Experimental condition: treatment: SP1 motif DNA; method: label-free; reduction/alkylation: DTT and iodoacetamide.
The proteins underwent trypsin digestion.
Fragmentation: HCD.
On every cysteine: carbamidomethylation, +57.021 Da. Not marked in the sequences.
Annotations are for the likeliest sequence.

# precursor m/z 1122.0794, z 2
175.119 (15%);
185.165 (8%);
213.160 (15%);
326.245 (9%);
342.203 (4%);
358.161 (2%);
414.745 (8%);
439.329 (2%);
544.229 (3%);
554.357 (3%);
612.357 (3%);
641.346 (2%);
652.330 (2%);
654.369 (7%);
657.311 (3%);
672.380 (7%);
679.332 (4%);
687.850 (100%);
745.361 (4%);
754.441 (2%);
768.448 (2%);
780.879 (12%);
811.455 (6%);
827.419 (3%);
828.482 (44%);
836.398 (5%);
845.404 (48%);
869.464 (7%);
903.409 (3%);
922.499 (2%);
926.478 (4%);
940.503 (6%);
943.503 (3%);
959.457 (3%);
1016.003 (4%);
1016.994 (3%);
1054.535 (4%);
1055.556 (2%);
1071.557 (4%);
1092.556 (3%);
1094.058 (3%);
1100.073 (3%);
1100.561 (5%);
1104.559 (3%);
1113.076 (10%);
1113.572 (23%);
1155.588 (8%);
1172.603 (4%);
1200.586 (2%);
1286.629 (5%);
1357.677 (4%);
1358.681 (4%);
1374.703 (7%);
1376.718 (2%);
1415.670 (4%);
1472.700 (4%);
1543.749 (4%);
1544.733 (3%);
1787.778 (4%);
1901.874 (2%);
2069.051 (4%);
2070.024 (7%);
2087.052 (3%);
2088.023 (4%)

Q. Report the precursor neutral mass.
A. 2242.144 Da, found by subtracting 1.00728 from the m/z and multiplying the difference by 2.

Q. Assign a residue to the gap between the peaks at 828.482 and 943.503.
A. The gap equals 115.021 and corresponds to aspartate (D), which has a residue mass of 115.027.

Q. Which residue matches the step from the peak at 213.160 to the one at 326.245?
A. The gap amounts to 113.085; the matching residue is leucine or isoleucine (L/I) at residue mass 113.084.

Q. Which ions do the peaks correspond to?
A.
y1	175.119
a2	185.165
b2	213.160
b3	326.245
int(ILD)	342.203
int(LDE)	358.161
b4	439.329
b5	554.357
y5-NH3	612.357
y11 2+	652.330
y12-NH3 2+	679.332
y12 2+	687.850
y13 2+	745.361
b7	754.441
y14 2+	780.879
y7-NH3	811.455
y7	828.482
y15-H2O 2+	836.398
y15 2+	845.404
b8	869.464
b9-H2O	922.499
y8-NH3	926.478
b9	940.503
y8	943.503
y17 2+	959.457
y18 2+	1016.003
y9-NH3	1054.535
b10	1071.557
precursor-H2O 2+	1113.076
precursor-NH3 2+	1113.572
y10-NH3	1155.588
b11	1172.603
y11-NH3	1286.629
y12-NH3	1357.677
y12-NH3 isotope	1358.681
y12	1374.703
b13	1415.670
y13-NH3	1472.700
y14-NH3	1543.749
y16-NH3	1787.778
b19	2069.051

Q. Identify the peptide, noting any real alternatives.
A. LVILDEADAMTQDAQNALRR
Conf.: confident, 99%

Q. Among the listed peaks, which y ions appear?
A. y1, y7, y8, y11, y12, y13, y14, y15, y17 and y18.